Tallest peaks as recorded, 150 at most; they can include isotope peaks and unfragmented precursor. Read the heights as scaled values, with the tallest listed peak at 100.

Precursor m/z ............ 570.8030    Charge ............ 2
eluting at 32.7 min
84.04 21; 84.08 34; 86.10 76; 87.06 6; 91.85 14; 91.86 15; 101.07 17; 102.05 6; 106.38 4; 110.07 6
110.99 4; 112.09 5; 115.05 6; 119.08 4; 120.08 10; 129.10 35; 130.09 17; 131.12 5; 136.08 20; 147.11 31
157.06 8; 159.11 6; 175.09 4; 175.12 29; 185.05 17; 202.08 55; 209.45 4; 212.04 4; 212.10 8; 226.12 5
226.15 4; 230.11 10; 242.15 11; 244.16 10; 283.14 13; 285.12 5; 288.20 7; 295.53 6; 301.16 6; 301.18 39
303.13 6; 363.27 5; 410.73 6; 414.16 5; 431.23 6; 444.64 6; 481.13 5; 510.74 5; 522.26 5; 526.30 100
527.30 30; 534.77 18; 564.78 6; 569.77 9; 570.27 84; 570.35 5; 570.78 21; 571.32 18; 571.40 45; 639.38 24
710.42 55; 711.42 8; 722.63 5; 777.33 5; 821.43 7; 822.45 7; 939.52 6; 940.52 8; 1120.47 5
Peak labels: 147.11 is y1 +K | 244.16 is y2 +P | 301.18 is y3 +G | 526.30 is y5 +PQ | 639.38 is y6 +L | 710.42 is y7 +A | 939.52 is y9 +TQ | 202.08 is b2 +SN | 303.13 is b3 +T | 129.10 is y1-H2O | 130.09 is y1-NH3 | 226.15 is y2-H2O | 821.43 is y8-NH3 | 185.05 is b2-NH3 | 285.12 is b3-H2O | 414.16 is b4-NH3 | 212.10 is internal-TQ-H2O | 226.12 is internal-PQ | 230.11 is internal-TQ | 283.14 is internal-PQG | 84.04 is immonium Q-NH3 | 84.08 is immonium K-NH3 | 86.10 is immonium L/I | 87.06 is immonium N | 101.07 is immonium Q | 527.30 is y5 isotope | 711.42 is y7 isotope
Potential peptides:
1) SNTQALPQGPK (0.99)
Modifications: none
Elemental formula: C48H81N15O17
Theoretical neutral mass: 1139.5935 Da
Precursor mass error: -1.8 ppm
Share of listed intensity explained: 59%
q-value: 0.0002
Species: Saccharomyces cerevisiae
Observed mass: 1139.591 Da

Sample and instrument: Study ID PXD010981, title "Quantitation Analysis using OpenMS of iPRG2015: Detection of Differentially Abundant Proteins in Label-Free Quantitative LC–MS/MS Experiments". The sample material stems from Saccharomyces cerevisiae. The digest was prepared with trypsin. Spectra from Q Exactive, fragmentation method HCD.